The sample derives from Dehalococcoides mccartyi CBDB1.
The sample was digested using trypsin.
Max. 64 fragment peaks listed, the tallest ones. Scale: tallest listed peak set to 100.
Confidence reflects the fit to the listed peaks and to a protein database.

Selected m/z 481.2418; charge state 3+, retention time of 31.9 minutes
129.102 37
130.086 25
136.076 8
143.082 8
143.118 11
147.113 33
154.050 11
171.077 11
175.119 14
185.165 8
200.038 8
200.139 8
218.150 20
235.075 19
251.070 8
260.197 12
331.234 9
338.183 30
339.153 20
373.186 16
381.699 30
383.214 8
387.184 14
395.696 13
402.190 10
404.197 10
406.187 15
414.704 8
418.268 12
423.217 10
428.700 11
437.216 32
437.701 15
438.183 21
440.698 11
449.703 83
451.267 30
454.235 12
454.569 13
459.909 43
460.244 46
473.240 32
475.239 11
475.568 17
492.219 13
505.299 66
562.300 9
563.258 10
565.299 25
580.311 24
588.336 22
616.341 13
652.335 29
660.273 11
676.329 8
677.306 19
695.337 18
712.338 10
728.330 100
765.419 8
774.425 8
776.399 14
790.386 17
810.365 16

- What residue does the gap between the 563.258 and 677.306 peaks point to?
  The difference is 114.048, which corresponds to asparagine (N), residue mass 114.043.

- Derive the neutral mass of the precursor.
  First m/z − 1.00728, then × 3: 1440.704 Da.

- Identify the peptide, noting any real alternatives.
    (-17.03)-QKDHANLM(+15.99)SSIAK | 0.99

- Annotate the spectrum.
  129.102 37 y1-18
130.086 25 y1-17
136.076 8 unassigned
143.082 8 unassigned
143.118 11 unassigned
147.113 33 y1
154.050 11 unassigned
171.077 11 unassigned
175.119 14 unassigned
185.165 8 unassigned
200.038 8 unassigned
200.139 8 y2-18
218.150 20 y2
235.075 19 unassigned
251.070 8 unassigned
260.197 12 unassigned
331.234 9 y3
338.183 30 unassigned
339.153 20 b6^2
373.186 16 unassigned
381.699 30 unassigned
383.214 8 y7^2
387.184 14 b7-17^2
395.696 13 b7^2
402.190 10 unassigned
404.197 10 unassigned
406.187 15 unassigned
414.704 8 unassigned
418.268 12 y4
423.217 10 unassigned
428.700 11 unassigned
437.216 32 unassigned
437.701 15 unassigned
438.183 21 unassigned
440.698 11 unassigned
449.703 83 unassigned
451.267 30 unassigned
454.235 12 unassigned
454.569 13 unassigned
459.909 43 parent-64^3
460.244 46 parent-64^3+i
473.240 32 unassigned
475.239 11 parent-18^3
475.568 17 parent-17^3
492.219 13 b4
505.299 66 y5
562.300 9 unassigned
563.258 10 b5
565.299 25 unassigned
580.311 24 unassigned
588.336 22 y6-64
616.341 13 unassigned
652.335 29 y6
660.273 11 b6-17
676.329 8 unassigned
677.306 19 b6
695.337 18 unassigned
712.338 10 unassigned
728.330 100 unassigned
765.419 8 y7
774.425 8 unassigned
776.399 14 unassigned
790.386 17 b7
810.365 16 unassigned

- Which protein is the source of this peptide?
  Preprotein translocase, YajC subunit (yajC, A0A916KN13), residues 31 to 43.

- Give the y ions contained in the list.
  y1, y2, y3, y4, y5, y6 and y7.